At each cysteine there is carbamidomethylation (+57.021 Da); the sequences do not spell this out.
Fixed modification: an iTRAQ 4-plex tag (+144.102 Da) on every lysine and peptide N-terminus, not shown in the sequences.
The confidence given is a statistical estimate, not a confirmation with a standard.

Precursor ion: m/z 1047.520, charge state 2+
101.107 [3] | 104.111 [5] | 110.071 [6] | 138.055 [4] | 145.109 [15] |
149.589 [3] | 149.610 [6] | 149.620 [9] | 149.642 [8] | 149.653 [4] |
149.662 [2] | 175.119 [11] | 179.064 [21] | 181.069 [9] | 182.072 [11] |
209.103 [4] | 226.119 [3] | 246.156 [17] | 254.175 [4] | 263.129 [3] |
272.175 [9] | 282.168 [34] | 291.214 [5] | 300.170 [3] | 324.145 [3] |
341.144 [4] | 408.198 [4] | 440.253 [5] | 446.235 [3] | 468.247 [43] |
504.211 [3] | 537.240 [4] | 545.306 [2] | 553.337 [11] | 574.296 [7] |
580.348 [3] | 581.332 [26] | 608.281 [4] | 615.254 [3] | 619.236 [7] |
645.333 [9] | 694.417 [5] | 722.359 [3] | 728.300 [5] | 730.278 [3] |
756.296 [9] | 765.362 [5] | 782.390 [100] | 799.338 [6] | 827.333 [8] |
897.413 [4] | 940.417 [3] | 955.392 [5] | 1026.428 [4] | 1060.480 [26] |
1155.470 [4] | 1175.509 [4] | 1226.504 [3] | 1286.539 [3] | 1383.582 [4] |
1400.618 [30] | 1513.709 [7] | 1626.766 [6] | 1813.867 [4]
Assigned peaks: [(175.12, "y_1+ +R"), (246.16, "y_2+ +A"), (446.24, "y_4+ +AE"), (574.30, "y_5+ +Q"), (645.33, "y_6+ +A"), (782.39, "y_7+ +H"), (897.41, "y_8+ +D"), (1060.48, "y_9+ +Y"), (1175.51, "y_10+ +D"), (1400.62, "y_12+ +PQ"), (1513.71, "y_13+ +L"), (282.17, "b_1+ +H"), (468.25, "b_2+ +W"), (581.33, "b_3+ +I"), (694.42, "b_4+ +L"), (765.36, "y_7-NH3+"), (1286.54, "y_11-NH3+"), (1383.58, "y_12-NH3+"), (254.18, "a_1+"), (440.25, "a_2+"), (553.34, "a_3+"), (209.10, "internal-HA"), (226.12, "internal-PQ"), (272.18, "internal-WI-CO"), (300.17, "internal-WI"), (341.14, "internal-PQD"), (408.20, "internal-HAQA"), (504.21, "internal-PQDY"), (619.24, "internal-PQDYD"), (756.30, "internal-PQDYDH"), (110.07, "immonium H"), (145.11, "tag ion")]
Peptide matches:
  HWILPQDYDHAQAEAR (firm, 99%)
PTMs: only the fixed ones
Calculated monoisotopic mass: 2093.0201 Da
Share of listed intensity explained: 72%
Backbone bonds with an ion: 13 of 15
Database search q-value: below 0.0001
Protein match: Reticulocalbin-1 (Rcn1, Q05186)
Position in protein: 265-280
Protein's organism: Mus musculus

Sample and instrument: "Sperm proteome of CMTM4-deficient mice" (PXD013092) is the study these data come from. The sample was taken from Mus musculus. The digest was prepared with trypsin. Which instrument? Q Exactive.